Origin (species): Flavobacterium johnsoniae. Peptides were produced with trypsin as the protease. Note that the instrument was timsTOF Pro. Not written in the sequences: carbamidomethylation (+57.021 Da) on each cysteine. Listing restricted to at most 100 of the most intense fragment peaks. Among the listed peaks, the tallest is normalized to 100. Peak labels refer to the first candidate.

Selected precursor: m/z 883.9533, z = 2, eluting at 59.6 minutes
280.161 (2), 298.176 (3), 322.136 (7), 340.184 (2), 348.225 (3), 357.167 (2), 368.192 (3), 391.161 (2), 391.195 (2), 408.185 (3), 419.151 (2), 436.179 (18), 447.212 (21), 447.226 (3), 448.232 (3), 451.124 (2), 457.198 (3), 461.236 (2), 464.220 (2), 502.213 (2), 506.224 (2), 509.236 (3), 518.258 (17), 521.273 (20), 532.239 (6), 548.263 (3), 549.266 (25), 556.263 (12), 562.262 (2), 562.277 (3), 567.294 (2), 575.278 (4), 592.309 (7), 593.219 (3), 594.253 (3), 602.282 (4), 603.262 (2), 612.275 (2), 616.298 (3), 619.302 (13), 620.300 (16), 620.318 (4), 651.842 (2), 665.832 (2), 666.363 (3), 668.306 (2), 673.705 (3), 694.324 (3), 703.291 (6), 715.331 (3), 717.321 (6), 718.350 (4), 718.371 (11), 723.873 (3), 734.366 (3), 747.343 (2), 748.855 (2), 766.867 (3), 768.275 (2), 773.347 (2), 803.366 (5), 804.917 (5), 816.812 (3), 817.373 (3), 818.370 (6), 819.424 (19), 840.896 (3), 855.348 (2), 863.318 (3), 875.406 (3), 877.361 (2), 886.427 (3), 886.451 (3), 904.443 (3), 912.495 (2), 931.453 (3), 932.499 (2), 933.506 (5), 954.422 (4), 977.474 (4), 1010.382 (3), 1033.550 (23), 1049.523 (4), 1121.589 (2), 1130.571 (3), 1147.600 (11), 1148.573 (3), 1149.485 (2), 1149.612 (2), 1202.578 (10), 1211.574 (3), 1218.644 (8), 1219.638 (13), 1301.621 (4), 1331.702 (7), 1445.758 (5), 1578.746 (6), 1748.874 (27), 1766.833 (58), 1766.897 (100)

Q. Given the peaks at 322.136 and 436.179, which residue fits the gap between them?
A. Here the gap is 114.043, a match for asparagine (N) with its residue mass of 114.043.

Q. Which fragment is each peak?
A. 447.226 -> y4, 518.258 -> y5 +A, 619.302 -> y6 +T, 718.371 -> y7 +V, 819.424 -> y8 +T, 932.499 -> y9 +L, 1033.550 -> y10 +T, 1147.600 -> y11 +N, 1218.644 -> y12 +A, 1331.702 -> y13 +L, 666.363 -> y13^2+, 1445.758 -> y14 +N, 804.917 -> y15^2+ +Y, 322.136 -> b3 +TGY, 436.179 -> b4 +N, 549.266 -> b5 +L, 620.300 -> b6 +A, 1049.523 -> b10, 1148.573 -> b11 +V, 419.151 -> b4-17, 532.239 -> b5-17, 602.282 -> b6-18, 717.321 -> b7-17, 817.373 -> b8-18, 818.370 -> b8-17, 931.453 -> b9-17, 1130.571 -> b11-18, 408.185 -> a4, 521.273 -> a5, 592.309 -> a6, 1766.897 -> parent, 391.195 -> int(YNL)

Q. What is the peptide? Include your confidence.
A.
1. TGYNLANTLTVTAGNEK, secure, 99%

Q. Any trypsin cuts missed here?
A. Zero.